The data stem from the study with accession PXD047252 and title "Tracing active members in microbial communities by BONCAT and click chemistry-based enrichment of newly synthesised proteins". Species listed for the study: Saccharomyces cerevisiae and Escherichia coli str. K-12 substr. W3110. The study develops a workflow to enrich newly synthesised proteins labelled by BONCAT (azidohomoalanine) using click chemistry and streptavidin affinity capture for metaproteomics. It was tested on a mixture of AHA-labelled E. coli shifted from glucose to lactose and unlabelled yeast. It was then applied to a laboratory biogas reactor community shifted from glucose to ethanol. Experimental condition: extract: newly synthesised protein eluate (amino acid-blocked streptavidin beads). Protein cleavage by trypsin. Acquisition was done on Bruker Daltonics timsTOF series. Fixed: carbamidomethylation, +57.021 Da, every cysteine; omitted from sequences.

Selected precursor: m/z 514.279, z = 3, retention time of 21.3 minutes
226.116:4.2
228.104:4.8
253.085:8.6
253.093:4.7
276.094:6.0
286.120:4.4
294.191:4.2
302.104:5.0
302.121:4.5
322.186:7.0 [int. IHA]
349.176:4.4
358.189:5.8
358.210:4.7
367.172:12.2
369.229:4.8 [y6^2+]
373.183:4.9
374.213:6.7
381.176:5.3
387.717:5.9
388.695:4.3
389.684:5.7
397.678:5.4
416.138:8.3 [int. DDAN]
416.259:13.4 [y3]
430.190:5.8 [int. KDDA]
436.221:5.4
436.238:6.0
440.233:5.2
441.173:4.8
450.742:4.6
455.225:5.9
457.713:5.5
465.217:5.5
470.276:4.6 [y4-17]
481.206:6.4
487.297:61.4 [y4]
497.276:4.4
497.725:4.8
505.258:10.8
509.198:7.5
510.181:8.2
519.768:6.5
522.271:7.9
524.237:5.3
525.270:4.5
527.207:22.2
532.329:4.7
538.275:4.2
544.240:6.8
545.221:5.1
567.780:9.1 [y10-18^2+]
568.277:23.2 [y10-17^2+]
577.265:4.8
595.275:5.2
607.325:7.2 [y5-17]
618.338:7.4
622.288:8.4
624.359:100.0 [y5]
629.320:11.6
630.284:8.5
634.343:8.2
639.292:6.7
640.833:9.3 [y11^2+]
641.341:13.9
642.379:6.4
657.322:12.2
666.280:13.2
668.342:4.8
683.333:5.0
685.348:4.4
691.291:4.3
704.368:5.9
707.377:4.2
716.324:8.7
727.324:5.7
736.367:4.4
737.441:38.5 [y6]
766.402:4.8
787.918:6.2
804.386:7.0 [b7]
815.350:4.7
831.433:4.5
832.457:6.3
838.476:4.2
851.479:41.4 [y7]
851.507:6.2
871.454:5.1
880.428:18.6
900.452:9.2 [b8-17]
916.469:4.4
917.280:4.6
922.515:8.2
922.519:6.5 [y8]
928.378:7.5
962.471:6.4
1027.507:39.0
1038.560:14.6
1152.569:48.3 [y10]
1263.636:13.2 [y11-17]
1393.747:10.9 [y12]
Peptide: FLKDDANIHAIQR
Confidence in the match: 99%
Intensity explained: 43%
Bonds covered: 9 of 12
Source protein: Phosphoheptose isomerase (gmhA, P63225)
Peptide ends: one end was not made by the enzyme